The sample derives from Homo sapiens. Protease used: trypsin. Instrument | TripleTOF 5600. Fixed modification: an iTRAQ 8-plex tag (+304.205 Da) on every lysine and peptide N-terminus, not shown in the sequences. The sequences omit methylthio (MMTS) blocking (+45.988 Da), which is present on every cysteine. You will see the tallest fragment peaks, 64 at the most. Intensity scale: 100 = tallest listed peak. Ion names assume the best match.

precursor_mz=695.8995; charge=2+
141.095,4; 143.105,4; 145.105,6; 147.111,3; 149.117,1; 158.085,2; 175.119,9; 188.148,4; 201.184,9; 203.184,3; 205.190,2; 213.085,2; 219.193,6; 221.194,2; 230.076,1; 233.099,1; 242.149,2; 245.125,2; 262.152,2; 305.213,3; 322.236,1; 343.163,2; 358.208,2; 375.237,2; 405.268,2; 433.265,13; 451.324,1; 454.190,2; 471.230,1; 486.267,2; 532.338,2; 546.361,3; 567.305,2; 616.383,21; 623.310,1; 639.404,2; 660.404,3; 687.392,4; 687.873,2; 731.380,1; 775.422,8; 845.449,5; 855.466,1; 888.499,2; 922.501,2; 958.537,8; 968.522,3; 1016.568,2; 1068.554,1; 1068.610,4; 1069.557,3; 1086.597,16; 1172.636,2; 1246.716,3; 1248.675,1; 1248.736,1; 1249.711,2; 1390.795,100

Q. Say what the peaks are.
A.
175.119  y1
262.152  y2
375.237  y3
616.383  y5
845.449  y7
958.537  y8
433.265  b1
546.361  b2
660.404  b3
775.422  b4
888.499  b5
1016.568  b6
245.125  y2-NH3
358.208  y3-NH3
486.267  y4-NH3
687.392  precursor-NH3²⁺
1390.795  precursor
343.163  int IND
305.213  cleaved tag

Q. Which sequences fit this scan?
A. QINDIQLSR
Confidence: 99%

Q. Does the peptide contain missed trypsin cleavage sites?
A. None were missed.